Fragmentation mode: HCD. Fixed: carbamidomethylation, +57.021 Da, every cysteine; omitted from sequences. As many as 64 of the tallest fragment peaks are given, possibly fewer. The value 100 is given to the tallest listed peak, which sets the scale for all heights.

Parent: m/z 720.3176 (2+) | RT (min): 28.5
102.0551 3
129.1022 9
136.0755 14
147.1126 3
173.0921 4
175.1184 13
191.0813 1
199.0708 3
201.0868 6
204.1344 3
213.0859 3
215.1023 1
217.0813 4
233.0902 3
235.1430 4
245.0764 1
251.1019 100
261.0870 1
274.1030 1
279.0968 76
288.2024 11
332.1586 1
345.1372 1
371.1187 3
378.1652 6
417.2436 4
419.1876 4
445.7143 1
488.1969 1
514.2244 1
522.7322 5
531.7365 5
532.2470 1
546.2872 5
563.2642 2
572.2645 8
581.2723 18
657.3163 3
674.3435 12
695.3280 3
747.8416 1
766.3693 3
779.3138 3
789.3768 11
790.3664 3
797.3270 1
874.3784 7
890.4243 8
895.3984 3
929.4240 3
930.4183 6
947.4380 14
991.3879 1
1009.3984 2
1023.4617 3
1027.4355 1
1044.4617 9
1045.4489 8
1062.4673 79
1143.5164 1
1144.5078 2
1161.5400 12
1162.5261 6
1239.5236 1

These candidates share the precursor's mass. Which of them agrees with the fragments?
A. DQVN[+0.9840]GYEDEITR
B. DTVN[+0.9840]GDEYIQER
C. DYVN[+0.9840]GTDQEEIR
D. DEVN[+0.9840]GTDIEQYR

C = DYVN[+0.9840]GTDQEEIR. Number of matched b and y ions: 1 for A, 3 for B, 15 for C and 2 for D.

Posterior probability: 99%
Fragment ions:
102.0551 → Imm-E
136.0755 → Imm-Y
175.1184 → y1
199.0708 → internal-TD-H2O
215.1023 → internal-VN[+0.9840]
217.0813 → internal-TD
251.1019 → a2
261.0870 → b2-H2O
274.1030 → internal-N[+0.9840]GT
279.0968 → b2
288.2024 → y2
345.1372 → internal-TDQ
378.1652 → b3
417.2436 → y3
445.7143 → y7++
522.7322 → y9-H2O++
531.7365 → y9++
546.2872 → y4
572.2645 → y10-H2O++
581.2723 → y10++
657.3163 → y5-NH3
674.3435 → y5
789.3768 → y6
890.4243 → y7
929.4240 → y8-H2O
930.4183 → y8-NH3
947.4380 → y8
1044.4617 → y9-H2O
1045.4489 → y9-NH3
1062.4673 → y9
1143.5164 → y10-H2O
1144.5078 → y10-NH3
1161.5400 → y10